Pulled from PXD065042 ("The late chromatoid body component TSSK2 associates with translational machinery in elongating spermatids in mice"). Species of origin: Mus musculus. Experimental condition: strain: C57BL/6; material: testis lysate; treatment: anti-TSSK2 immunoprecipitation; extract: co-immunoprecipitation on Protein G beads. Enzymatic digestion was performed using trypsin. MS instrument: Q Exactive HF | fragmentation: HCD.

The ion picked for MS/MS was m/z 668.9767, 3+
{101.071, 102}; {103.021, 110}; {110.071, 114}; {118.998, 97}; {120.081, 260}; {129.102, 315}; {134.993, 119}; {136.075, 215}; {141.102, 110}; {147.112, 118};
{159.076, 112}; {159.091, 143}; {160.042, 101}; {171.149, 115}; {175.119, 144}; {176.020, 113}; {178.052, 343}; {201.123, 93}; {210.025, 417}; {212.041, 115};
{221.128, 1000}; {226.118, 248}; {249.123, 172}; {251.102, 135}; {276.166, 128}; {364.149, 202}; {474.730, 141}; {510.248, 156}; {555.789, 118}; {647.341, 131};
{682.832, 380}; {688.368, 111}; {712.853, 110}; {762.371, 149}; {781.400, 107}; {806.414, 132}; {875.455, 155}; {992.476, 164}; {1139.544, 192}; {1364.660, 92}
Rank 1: TFDYNPQFADWSKETR (99%)
Mass error: +3.4 ppm
Backbone bonds with an ion: 8 of 15
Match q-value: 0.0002
Protein: Piwi-like protein 1 (Piwil1, Q9JMB7)
Location: 469-484
Neutral mass: 2003.908 Da
Identified fragments:
| m/z | ion |
|---|---|
| 101.071 | immonium Q |
| 120.081 | immonium F |
| 136.075 | immonium Y |
| 159.091 | immonium W |
| 175.119 | y1 |
| 221.128 | a2 |
| 226.118 | PQ internal |
| 249.123 | b2 |
| 276.166 | y2 |
| 364.149 | b3 |
| 682.832 | y11++ |
| 806.414 | y6 |
| 992.476 | y8 |
| 1139.544 | y9 |
| 1364.660 | y11 |